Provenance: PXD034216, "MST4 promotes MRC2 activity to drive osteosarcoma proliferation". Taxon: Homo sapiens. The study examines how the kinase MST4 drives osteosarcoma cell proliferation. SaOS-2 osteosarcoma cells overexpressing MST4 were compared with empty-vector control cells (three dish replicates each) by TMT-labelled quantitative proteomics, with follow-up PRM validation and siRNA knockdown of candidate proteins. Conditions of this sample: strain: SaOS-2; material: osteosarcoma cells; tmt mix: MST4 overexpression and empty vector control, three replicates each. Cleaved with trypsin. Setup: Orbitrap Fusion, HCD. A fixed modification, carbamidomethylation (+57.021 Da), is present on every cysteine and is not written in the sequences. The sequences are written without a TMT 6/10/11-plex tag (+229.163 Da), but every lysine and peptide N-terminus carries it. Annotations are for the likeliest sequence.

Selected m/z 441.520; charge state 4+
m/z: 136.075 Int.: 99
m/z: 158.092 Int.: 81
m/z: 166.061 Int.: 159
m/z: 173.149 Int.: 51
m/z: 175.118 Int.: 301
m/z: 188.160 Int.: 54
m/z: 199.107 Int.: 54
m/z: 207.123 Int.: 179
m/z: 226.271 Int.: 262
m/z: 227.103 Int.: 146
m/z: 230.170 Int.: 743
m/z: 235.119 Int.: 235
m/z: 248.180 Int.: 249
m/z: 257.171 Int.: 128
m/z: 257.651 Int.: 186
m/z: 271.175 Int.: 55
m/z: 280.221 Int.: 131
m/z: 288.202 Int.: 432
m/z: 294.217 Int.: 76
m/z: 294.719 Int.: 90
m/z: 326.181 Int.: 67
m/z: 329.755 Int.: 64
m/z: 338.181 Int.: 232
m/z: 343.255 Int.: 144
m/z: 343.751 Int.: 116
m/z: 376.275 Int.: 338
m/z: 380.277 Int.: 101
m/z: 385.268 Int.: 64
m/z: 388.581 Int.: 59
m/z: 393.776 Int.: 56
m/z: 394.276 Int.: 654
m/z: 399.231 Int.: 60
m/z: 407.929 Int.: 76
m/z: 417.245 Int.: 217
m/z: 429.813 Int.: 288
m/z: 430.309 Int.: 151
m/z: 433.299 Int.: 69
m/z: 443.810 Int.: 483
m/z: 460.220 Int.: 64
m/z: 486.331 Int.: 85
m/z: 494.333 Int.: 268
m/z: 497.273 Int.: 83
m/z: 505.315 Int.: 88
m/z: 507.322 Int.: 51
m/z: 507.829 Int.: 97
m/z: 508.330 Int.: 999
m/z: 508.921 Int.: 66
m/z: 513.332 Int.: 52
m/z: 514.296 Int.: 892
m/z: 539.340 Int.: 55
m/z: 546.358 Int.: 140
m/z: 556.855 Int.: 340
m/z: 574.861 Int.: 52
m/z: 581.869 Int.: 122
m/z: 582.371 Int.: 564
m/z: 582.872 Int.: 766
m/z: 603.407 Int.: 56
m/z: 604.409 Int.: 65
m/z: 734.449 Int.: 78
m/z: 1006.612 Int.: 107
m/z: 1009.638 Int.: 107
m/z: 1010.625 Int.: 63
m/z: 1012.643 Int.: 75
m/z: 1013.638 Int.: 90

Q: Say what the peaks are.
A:
* 158.092 = y1-NH3
* 175.118 = y1
* 199.107 = internal EP-CO
* 207.123 = internal PH-CO
* 227.103 = internal EP
* 230.170 = whole tag
* 235.119 = internal PH
* 257.651 = y4++
* 271.175 = y2-NH3
* 288.202 = y2
* 294.217 = b1++
* 326.181 = y5++
* 343.751 = b2++
* 385.268 = b3-H2O++
* 394.276 = b3++
* 399.231 = y3-H2O
* 417.245 = y3
* 443.810 = b4++
* 497.273 = y4-NH3
* 508.330 = b5++
* 514.296 = y4
* 556.855 = b6++

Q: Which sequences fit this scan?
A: KVTVEPHPELR
Assignment confidence: secure, 99%

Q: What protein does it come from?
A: Iron-sulfur cluster assembly factor IBA57, mitochondrial (IBA57, Q5T440), residues 148 to 158.

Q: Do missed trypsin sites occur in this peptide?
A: 1: after K1.

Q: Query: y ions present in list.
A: y1, y2, y3, y4 and y5.

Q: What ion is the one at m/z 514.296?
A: The ion observed at m/z 514.296 is y4. It represents the last 4 residues (PELR), charge 1+.